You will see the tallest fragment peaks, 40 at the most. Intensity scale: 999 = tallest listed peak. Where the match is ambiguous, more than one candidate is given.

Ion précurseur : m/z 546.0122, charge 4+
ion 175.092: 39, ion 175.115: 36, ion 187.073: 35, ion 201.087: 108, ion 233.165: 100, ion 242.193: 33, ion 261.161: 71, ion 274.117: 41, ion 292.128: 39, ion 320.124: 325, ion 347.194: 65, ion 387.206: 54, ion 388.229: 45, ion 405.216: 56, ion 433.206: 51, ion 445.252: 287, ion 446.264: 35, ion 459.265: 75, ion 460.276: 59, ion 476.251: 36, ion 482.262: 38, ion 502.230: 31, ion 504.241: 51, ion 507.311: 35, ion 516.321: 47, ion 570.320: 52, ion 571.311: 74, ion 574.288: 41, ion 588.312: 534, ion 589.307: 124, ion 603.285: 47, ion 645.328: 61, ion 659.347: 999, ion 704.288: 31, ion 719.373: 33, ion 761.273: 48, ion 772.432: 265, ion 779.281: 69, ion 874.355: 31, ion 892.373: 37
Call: AMKDEEKMEIQEMQLKEA (moderate) / AMKDEEKMELQEMQLKEA (very weak)
The I/L forms fit the peaks equally well.
Measured neutral mass: 2180.020 Da
Fragment annotation (first sequence):
175.092 → a2
201.087 → y2-H2O
347.194 → y3
460.276 → y4
570.320 → y5-H2O
571.311 → y5-NH3
603.285 → b10 2+
704.288 → b6
719.373 → y6

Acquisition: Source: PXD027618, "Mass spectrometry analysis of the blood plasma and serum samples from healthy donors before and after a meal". Biological source: Homo sapiens. Experimental condition: material: blood serum; clinical group: healthy; extract: endogenous peptides (below 10 kDa ultrafiltrate, C18 desalted). These are peptides measured without any protease digest. The measurements were made on Q Exactive HF.